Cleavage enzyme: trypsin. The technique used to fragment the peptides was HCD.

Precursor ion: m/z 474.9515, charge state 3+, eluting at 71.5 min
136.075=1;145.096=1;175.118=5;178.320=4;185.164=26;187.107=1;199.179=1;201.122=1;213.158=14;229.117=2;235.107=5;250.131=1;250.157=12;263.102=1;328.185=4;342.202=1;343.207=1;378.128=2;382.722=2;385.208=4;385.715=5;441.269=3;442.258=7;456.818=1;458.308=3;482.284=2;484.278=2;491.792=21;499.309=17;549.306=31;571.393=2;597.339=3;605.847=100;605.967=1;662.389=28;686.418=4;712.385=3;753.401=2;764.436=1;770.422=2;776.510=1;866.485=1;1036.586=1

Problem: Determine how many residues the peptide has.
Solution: Number of residues: 13.

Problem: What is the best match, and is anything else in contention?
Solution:
* VLLDVLGVDPARR - 99%

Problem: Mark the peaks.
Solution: 175.118 y(1) | 185.164 a(2) | 201.122 LD-CO internal | 213.158 b(2) | 229.117 LD internal | 250.157 y(4)++ | 328.185 LDV internal | 342.202 LLD internal | 385.208 DVLG internal | 385.715 y(7)++ | 441.269 b(4) | 442.258 y(8)++ | 482.284 y(4)-NH3 | 491.792 y(9)++ | 499.309 y(4) | 549.306 y(10)++ | 597.339 y(11)-NH3++ | 605.847 y(11)++ | 662.389 y(12)++ | 753.401 y(7)-NH3 | 770.422 y(7) | 866.485 y(8)-NH3

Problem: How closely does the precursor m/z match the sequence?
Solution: theoretical_mz=474.9524; error=-1.9 ppm.

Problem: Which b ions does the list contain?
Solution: b2 and b4.

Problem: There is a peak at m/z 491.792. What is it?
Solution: The peak at m/z 491.792 comes from y(9)++, that is, the last 9 residues (VLGVDPARR), charge 2+.